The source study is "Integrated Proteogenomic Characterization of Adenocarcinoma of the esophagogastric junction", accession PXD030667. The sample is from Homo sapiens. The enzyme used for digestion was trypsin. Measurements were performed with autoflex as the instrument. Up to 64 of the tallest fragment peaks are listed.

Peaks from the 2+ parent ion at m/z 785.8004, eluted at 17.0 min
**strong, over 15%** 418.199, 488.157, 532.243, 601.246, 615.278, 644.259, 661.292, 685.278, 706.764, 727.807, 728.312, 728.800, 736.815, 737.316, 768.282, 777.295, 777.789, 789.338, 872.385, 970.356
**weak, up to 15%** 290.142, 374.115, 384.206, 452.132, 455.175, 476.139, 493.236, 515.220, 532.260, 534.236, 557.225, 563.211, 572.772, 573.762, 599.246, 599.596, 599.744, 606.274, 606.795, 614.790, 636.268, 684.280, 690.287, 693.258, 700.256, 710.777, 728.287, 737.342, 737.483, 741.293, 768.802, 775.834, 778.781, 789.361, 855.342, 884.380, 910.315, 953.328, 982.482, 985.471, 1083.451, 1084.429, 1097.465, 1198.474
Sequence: DEENLT[+79.9663]QENQDR
Certainty: near certain, 99%
Mods: phosphorylation on T6; Monoisotopic mass: 1569.5944 Da; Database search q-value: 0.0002; Taxon: Homo sapiens; Precursor neutral mass: 1569.586 Da; Order taken from the database: D11-R12
Peak identities: 290.142 is y2, 418.199 is y3, 532.243 is y4, 661.292 is y5, 789.338 is y6, 970.356 is y7, 1083.451 is y8, 599.246 is y9^2, 728.287 is y11^2, 374.115 is b3, 488.157 is b4, 601.246 is b5, 910.315 is b7, 515.220 is y4-NH3, 644.259 is y5-NH3, 872.385 is y7-H3PO4, 953.328 is y7-NH3, 985.471 is y8-H3PO4, 493.236 is y8-H3PO4^2, 614.790 is y10-H3PO4^2, 684.280 is b6-H3PO4, 736.815 is p-H3PO4^2, 777.295 is p-NH3^2, 599.744 is y9^2 13C, 737.316 is p-H3PO4^2 13C